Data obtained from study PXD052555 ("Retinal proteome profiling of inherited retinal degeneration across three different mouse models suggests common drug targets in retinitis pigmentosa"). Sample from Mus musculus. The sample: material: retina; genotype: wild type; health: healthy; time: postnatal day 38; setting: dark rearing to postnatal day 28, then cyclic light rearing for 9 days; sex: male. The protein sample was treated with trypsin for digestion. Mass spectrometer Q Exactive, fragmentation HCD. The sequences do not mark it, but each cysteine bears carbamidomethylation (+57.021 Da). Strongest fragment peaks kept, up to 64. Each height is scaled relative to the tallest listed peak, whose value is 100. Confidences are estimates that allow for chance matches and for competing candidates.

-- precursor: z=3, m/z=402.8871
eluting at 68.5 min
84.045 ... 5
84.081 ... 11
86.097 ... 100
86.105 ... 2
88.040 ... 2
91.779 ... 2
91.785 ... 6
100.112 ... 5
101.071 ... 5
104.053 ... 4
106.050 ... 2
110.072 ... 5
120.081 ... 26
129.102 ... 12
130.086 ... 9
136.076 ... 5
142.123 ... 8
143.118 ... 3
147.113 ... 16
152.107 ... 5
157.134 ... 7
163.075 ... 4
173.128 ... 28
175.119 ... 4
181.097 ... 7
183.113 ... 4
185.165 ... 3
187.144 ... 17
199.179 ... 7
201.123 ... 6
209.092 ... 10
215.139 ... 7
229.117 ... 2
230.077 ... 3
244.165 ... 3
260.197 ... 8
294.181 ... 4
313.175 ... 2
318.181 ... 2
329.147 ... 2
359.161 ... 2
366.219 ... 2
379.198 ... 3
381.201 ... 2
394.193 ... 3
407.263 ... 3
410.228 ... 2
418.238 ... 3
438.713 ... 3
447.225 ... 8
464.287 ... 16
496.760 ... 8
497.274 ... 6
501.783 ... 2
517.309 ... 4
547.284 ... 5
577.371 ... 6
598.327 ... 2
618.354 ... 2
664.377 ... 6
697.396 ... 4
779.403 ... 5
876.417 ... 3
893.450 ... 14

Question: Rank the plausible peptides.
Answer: LTVNDFVRDK
Posterior probability: 99%

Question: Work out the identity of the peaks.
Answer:
84.081 → imm K-NH3
86.097 → imm L/I
88.040 → imm D
120.081 → imm F
129.102 → y1-H2O
130.086 → y1-NH3
147.113 → y1
173.128 → internal-TV-CO
183.113 → internal-TV-H2O
187.144 → a2
201.123 → internal-TV
215.139 → b2
230.077 → internal-ND
329.147 → internal-VND
381.201 → y6-H2O^2
418.238 → y3
438.713 → y7-NH3^2
447.225 → y7^2
496.760 → y8^2
517.309 → y4
547.284 → y9^2
664.377 → y5
779.403 → y6
876.417 → y7-NH3
893.450 → y7

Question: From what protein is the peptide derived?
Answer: Electrogenic aspartate/glutamate antiporter SLC25A12, mitochondrial (Slc25a12, Q8BH59), residues 407 to 416 (other genes whose proteins hold it: 1).

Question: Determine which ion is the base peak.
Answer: The identity of the m/z 86.097 peak is imm L/I: the immonium ion of leucine or isoleucine.

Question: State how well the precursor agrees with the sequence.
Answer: A theoretical m/z of 402.8874 puts the error at -0.8 ppm.